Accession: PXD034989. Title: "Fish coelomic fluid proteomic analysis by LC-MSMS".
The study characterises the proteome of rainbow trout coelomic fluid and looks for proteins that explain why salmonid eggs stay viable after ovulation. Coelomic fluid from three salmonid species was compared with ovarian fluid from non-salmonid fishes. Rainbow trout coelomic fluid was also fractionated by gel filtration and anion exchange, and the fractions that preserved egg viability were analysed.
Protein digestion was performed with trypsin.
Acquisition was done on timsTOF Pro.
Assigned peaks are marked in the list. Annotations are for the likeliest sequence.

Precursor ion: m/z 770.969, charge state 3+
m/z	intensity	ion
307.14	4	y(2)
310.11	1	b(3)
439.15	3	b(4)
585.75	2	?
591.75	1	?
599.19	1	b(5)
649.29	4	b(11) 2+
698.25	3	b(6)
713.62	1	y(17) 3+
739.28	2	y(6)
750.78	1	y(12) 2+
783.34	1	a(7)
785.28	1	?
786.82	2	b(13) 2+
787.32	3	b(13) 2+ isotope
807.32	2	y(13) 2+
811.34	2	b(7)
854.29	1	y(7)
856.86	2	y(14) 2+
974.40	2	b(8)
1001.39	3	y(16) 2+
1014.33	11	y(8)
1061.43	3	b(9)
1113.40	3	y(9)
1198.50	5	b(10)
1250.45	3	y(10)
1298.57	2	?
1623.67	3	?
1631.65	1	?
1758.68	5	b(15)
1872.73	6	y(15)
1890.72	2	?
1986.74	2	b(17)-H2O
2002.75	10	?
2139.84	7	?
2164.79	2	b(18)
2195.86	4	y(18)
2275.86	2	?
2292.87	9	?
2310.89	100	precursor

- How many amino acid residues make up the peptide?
  Peptide length = 19 residues.

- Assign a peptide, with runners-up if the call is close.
  DGHEC[+57.0215]VLYSHVC[+57.0215]DGEMDC[+57.0215]K
Posterior probability: 99%